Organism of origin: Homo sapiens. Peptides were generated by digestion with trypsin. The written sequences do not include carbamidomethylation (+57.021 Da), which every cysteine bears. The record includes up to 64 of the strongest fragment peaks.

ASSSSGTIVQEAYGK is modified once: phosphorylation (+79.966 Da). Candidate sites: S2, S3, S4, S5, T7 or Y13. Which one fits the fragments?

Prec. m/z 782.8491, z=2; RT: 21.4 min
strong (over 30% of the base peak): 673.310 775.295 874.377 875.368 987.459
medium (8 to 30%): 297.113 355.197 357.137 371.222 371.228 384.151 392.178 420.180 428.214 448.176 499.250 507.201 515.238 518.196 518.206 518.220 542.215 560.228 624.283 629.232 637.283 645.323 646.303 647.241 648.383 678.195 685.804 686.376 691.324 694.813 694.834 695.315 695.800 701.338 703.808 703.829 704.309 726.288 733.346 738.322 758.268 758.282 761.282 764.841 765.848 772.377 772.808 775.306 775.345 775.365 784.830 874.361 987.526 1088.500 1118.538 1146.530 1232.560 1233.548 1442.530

The modification is on Y13: ASSSSGTIVQEAY[+79.9663]GK. The observation of y4 at 518.206, y7 at 874.377 and y8 at 987.459 is consistent with Y13 and inconsistent with T7. Y13 fits y4 at 518.206, y7 at 874.377 and y8 at 987.459; the alternative, S5, fails to. When tested against y4 at 518.206, y7 at 874.377 and y8 at 987.459, the placement at Y13 holds and the placement at S4 does not.

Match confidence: 99%
Ions assigned:
y7 874.377
y8 987.459
b8-H2O 673.310
y14-H2O++ 738.322
y4 518.206
y5 647.241
internal VQEA 428.214
y6-NH3 758.282
y11 1232.560
y13-H2O++ iso1 695.315
b7-H2O 560.228
y13++ iso1 704.309
y9 1088.500
b12 1118.538
y6 775.306
y5-H2O 629.232
y13++ 703.808
b5 420.180
y13-H2O++ 694.813
b8 691.324
b9-H2O 772.377
a5 392.178
internal GTIV 371.228